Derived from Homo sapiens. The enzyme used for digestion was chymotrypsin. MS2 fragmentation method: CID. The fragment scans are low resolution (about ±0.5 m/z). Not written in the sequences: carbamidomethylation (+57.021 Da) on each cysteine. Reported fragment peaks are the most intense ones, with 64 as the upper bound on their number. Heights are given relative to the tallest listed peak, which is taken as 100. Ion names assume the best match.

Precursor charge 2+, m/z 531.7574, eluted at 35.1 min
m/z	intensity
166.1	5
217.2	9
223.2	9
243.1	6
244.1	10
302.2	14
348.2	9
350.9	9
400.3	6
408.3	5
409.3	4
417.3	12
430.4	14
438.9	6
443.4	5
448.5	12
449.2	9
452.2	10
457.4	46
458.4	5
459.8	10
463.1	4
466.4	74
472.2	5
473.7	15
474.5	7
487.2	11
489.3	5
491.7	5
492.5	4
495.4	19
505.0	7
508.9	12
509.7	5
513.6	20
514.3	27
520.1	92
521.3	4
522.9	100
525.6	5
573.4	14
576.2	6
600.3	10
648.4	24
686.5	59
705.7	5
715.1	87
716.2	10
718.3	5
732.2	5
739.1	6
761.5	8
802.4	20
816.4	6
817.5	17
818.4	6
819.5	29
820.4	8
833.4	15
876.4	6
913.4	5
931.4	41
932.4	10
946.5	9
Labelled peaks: 348.2 y3 +SEL; 463.1 y4 +D; 576.2 y5 +L; 819.5 y7 +SR; 244.1 b2 +DQ; 487.2 b4 +SR; 600.3 b5 +L; 802.4 b7 +DS; 931.4 b8 +E; 466.4 b8 2+; 243.1 y2-H2O; 913.4 b8-H2O; 522.9 prec-H2O 2+; 820.4 y7 13C; 932.4 b8 13C
Possible sequences:
- DQSRLDSEL | 99%
Mods: none | Precursor mass error: +1.3 ppm | Explained intensity: 33% | Backbone bonds with an ion: 6 of 8 | Species: Homo sapiens | Termini: one end was not made by the enzyme | Order not shown by the fragments: D1-Q2, S3-R4